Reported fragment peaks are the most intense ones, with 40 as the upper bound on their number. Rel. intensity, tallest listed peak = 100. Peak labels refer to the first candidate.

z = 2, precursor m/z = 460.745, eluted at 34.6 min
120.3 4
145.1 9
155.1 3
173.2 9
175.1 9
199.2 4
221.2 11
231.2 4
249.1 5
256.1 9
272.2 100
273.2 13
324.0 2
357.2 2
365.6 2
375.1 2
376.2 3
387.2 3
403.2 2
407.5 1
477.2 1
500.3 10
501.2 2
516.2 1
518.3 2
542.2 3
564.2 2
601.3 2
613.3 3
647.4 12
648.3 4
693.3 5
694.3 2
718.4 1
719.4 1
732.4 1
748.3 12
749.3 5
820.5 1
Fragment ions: 175.1 is y1, 272.2 is y2, 387.2 is y3, 500.3 is y4, 647.4 is y5, 748.3 is y6, 173.2 is b2, 155.1 is b2-H2O, 256.1 is b3-H2O, 403.2 is b4-H2O, 145.1 is a2, 501.2 is y4 isotope, 648.3 is y5 isotope, 749.3 is y6 isotope
Candidate: ATTFIDPR (99%)
Modified residues: none
Monoisotopic mass: 919.4763 Da
Share of listed intensity explained: 70%
Protein: E3 ubiquitin-protein ligase HECW1 (Hecw1, Q8K4P8)
Residues: 1041-1048
Protein's organism: Mus musculus
Neutral mass: 919.475 Da

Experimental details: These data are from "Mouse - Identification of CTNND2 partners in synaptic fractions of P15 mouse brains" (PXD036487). The sample was sourced from Mus musculus. Conditions of this sample: strain: Swiss; material: brain synaptic membrane fraction; time: postnatal day 15. Enzymatic digestion was performed using trypsin. These are HCD spectra acquired on Orbitrap Fusion. Fragment tolerance: 0.5 m/z.